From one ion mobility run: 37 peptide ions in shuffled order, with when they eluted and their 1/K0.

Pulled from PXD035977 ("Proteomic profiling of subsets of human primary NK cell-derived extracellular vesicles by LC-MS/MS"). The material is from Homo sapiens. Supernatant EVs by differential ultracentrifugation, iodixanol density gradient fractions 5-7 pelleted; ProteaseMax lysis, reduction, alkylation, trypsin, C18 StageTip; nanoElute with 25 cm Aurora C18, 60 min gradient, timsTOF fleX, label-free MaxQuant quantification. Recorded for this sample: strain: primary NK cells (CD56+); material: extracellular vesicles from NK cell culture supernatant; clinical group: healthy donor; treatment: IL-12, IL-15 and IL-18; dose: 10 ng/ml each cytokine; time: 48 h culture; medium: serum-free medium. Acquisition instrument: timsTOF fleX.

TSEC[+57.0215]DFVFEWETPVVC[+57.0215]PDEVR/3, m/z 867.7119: 50.9 min, 1/K0 0.975
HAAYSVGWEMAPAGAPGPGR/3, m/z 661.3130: 25.2 min, 1/K0 0.957
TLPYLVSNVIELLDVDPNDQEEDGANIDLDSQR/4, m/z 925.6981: 63.7 min, 1/K0 1.100
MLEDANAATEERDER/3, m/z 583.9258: 11.2 min, 1/K0 0.875
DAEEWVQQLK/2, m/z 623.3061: 30.0 min, 1/K0 0.921
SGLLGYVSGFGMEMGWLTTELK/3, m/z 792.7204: 62.8 min, 1/K0 1.005
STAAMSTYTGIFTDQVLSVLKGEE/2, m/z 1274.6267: 59.3 min, 1/K0 1.265
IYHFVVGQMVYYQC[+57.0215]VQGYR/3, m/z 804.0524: 35.6 min, 1/K0 0.943
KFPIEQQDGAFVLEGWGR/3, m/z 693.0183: 39.7 min, 1/K0 0.868
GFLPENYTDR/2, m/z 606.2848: 23.8 min, 1/K0 0.896
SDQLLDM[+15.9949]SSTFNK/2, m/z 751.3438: 21.6 min, 1/K0 0.982
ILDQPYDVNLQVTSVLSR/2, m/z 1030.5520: 44.7 min, 1/K0 1.209
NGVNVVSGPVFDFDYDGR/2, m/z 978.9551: 42.5 min, 1/K0 1.135
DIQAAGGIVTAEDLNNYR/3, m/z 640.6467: 33.2 min, 1/K0 0.937
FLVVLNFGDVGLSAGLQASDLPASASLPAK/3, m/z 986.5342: 59.3 min, 1/K0 1.168
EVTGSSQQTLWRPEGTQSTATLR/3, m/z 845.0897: 22.6 min, 1/K0 0.946
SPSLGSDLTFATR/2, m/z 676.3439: 28.4 min, 1/K0 0.968
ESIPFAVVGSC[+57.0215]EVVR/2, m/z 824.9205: 36.2 min, 1/K0 1.041
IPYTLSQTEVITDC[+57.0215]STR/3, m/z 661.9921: 29.9 min, 1/K0 0.918
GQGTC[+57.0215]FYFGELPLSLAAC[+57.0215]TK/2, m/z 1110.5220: 51.8 min, 1/K0 1.236
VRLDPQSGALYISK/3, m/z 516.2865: 23.2 min, 1/K0 0.855
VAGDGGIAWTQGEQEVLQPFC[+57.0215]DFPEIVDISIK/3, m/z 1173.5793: 61.5 min, 1/K0 1.133
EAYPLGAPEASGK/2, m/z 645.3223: 16.8 min, 1/K0 0.930
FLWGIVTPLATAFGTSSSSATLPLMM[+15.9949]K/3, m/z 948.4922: 62.0 min, 1/K0 1.217
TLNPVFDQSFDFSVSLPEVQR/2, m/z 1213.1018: 54.1 min, 1/K0 1.252
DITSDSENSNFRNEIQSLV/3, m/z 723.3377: 43.6 min, 1/K0 0.878
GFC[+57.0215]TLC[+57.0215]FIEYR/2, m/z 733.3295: 38.8 min, 1/K0 1.007
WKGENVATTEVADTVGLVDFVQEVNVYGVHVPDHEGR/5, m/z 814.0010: 52.6 min, 1/K0 0.987
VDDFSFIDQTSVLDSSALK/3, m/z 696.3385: 48.9 min, 1/K0 0.951
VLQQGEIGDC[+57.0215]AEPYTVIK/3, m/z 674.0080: 29.0 min, 1/K0 0.933
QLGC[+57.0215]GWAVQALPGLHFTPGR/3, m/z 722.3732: 42.1 min, 1/K0 0.999
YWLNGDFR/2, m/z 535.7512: 28.5 min, 1/K0 0.860
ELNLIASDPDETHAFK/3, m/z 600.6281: 27.6 min, 1/K0 0.867
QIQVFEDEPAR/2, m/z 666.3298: 21.5 min, 1/K0 0.977
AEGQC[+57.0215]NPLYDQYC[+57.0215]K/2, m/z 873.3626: 18.8 min, 1/K0 1.073
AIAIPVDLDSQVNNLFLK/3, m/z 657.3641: 54.4 min, 1/K0 0.953
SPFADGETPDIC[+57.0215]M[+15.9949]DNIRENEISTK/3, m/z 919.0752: 26.4 min, 1/K0 1.001